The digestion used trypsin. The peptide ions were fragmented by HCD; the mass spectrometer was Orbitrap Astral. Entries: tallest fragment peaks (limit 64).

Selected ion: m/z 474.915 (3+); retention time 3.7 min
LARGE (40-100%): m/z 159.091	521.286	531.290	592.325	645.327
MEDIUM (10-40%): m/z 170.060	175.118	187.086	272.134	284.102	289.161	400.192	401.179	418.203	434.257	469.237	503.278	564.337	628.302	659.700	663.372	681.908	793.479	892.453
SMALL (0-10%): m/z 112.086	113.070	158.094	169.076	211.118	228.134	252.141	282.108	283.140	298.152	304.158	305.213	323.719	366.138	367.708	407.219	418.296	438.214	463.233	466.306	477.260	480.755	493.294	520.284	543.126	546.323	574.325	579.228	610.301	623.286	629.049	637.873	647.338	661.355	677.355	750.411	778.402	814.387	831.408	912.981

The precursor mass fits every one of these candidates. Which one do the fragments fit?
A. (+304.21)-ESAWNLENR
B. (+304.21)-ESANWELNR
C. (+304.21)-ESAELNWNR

(+304.21)-ESAWNLENR, option A.

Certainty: 99%
Explained peaks:
112.086: immonium R-NH3
158.094: y1-NH3
159.091: immonium W
175.118: y1
228.134: int(NL)
272.134: y2-NH3
289.161: y2
305.213: cleaved tag
400.192: y3-H2O
401.179: y3-NH3
418.203: y3
434.257: b1
469.237: parent-NH3(3+)
493.294: a2
503.278: b2-H2O
521.286: b2
531.290: y4
592.325: b3
628.302: y5-NH3
645.327: y5
750.411: a4
778.402: b4
814.387: y6-NH3
831.408: y6
892.453: b5